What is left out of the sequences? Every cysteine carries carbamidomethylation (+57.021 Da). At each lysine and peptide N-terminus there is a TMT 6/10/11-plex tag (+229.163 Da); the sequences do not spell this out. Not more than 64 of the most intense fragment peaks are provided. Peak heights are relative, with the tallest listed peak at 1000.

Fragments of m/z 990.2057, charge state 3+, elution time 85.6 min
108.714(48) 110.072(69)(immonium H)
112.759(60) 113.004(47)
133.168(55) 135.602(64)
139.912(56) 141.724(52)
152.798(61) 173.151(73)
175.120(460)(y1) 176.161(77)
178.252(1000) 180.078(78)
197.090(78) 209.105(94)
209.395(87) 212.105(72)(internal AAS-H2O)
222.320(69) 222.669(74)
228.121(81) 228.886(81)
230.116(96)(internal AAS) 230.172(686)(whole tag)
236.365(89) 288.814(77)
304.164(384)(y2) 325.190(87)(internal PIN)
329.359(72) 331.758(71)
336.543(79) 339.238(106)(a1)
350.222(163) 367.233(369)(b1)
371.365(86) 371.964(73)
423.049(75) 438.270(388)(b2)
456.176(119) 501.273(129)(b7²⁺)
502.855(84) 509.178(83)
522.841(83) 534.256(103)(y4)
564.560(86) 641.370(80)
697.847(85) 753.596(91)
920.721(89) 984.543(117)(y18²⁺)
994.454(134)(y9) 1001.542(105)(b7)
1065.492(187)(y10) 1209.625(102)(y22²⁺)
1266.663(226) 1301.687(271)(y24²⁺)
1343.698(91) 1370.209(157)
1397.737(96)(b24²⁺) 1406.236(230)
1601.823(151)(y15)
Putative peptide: HAISTVM(+31.99)PLRPINLVAASQSSTEER
Confidence: 40%
Other candidates: none of these (60%)
Measured neutral mass: 2967.595 Da

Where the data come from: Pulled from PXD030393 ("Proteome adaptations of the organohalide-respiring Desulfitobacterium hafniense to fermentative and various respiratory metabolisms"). In terms of species, the sample is from Desulfitobacterium hafniense DCB-2. Recorded for this sample: strain: DCB-2; material: cells; extract: OFF-Gel peptide fraction; fraction: 09. Cleavage enzyme: trypsin. Data were collected with HCD fragmentation on Orbitrap Fusion Lumos.